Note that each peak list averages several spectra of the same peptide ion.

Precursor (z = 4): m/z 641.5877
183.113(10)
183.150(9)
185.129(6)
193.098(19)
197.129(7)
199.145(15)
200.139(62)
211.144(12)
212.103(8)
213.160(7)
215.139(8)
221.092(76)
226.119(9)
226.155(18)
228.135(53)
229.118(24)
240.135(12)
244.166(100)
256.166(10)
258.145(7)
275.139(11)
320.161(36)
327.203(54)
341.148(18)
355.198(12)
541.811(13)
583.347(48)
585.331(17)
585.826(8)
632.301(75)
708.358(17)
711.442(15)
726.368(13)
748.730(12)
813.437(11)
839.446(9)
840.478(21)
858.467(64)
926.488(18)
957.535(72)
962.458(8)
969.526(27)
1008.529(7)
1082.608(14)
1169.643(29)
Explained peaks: 244.17 y2 +PK, 583.35 y5 +PLE, 711.44 y6 +K, 840.48 y7 +E, 969.53 y8 +E, 1082.61 y9 +L, 541.81 y9^2, 1169.64 y10 +S, 585.33 y10^2, 813.44 y15^2, 1008.53 y18^2 +FDK, 748.73 y20^3 +VE, 221.09 b2 +YG, 320.16 b3 +V, 226.16 y2-H2O, 355.20 y3-H2O, 926.49 y17-NH3^2, 632.30 b12-H2O^2, 193.10 a2, 183.15 internal-PL-CO, 185.13 internal-AI, 199.15 internal-VV, 211.14 internal-PL, 229.12 internal-VE, 240.14 internal-EK-H2O, 256.17 internal-GVV, 258.15 internal-EK, 585.83 y10^2 isotope
Proposed peptide: YGVVEFDKNGTAISLEEKPLEPK
Reliability: almost certain, 99%
Modified residues: none; Molecular formula: C116H183N27O38; Calculated monoisotopic mass: 2562.3217 Da; Share of listed intensity explained: 61%; Cleavages seen: 11 of 22; Source protein: Glucose-1-phosphate thymidylyltransferase 1 (rfbA, P37744); Protein positions: 146-168; Taxon: Escherichia coli

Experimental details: The sample material stems from Escherichia coli. Spectra were acquired by HCD fragmentation.